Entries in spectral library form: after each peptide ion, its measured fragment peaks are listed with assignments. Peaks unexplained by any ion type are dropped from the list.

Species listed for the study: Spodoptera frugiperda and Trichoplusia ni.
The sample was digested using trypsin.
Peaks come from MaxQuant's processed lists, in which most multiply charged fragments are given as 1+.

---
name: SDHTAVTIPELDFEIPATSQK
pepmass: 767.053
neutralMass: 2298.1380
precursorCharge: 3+
mz: [120.0807, 147.1120, 199.1071, 227.1019, 263.1043, 275.1718, 277.1194, 316.1733, 441.1741, 455.2135, 463.2492, 512.2112, 593.2734, 611.2781, 631.3419, 694.3165, 712.3287, 744.4298, 807.4021, 825.4122, 873.4693, 1020.5436, 1135.5597]
intensity: [390, 384, 574, 2715, 388, 416, 410, 447, 502, 3369, 503, 881, 668, 2450, 9999, 4094, 564, 1983, 4709, 2939, 1487, 685, 1481]
ion: ["immonium F", "y1", "internal PE-CO", "internal PE", "internal DF", "y2", "internal FE", "y6²⁺", "b4", "internal PELD", "y4", "b5", "b6-H2O", "b6", "y6", "b7-H2O", "b7", "y7", "b8-H2O", "b8", "y8", "y9", "y10"]
Chance of being right: 0.99